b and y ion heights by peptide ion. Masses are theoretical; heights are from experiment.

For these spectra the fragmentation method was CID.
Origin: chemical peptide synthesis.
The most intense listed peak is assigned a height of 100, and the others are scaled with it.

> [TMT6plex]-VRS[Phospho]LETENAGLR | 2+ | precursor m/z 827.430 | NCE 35
> 288.20   4 = y(2)
> 329.24   9 = b(1)
> 330.18   3 = y(6)^2
> 345.22   17 = y(3)
> 416.26   13 = y(4)
> 445.22   3 = y(8)^2
> 485.34   41 = b(2)
> 498.26   3 = b(6)^2
> 530.30   70 = y(5)
> 562.78   5 = b(7)^2
> 585.26   3 = y(10)^2
> 619.80   6 = b(8)^2
> 652.34   6 = b(3)
> 655.32   13 = b(9)^2
> 659.35   26 = y(6)
> 663.31   11 = y(11)^2
> 683.83   7 = b(10)^2
> 740.37   34 = b(11)^2
> 760.39   100 = y(7)
> 765.42   99 = b(4)
> 889.44   20 = y(8)
> 894.46   30 = b(5)
> 995.51   4 = b(6)
> 1002.52   26 = y(9)
> 1124.56   25 = b(7)
> 1169.52   16 = y(10)
> 1238.60   3 = b(8)
> 1309.64   12 = b(9)
> 1325.62   6 = y(11)
> 1366.66   5 = b(10)
> 1479.74   17 = b(11)

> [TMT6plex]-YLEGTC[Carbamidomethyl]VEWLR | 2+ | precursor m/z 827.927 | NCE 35
> 288.20   3 = y(2)
> 393.23   42 = b(1)
> 431.72   1 = y(6)^2
> 474.28   41 = y(3)
> 482.24   2 = y(7)^2
> 506.32   38 = b(2)
> 575.27   2 = y(9)^2
> 603.32   10 = y(4)
> 635.36   65 = b(3)
> 692.38   19 = b(4)
> 702.39   14 = y(5)
> 793.43   19 = b(5)
> 862.42   22 = y(6)
> 953.46   29 = b(6)
> 963.47   11 = y(7)
> 1020.49   100 = y(8)
> 1052.53   25 = b(7)
> 1149.54   51 = y(9)
> 1181.57   97 = b(8)
> 1262.62   61 = y(10)
> 1367.65   20 = b(9)
> 1480.73   25 = b(10)

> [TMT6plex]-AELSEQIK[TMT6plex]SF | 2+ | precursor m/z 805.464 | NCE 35
> 301.21   9 = b(1)
> 430.25   30 = b(2)
> 543.33   18 = b(3)
> 610.38   30 = y(3)
> 630.37   10 = b(4)
> 679.41   100 = b(8)^2
> 722.92   52 = b(9)^2
> 723.46   27 = y(4)
> 759.41   19 = b(5)
> 851.52   16 = y(5)
> 887.47   28 = b(6)
> 980.56   11 = y(6)
> 1000.55   23 = b(7)
> 1067.59   29 = y(7)
> 1180.68   24 = y(8)
> 1309.72   13 = y(9)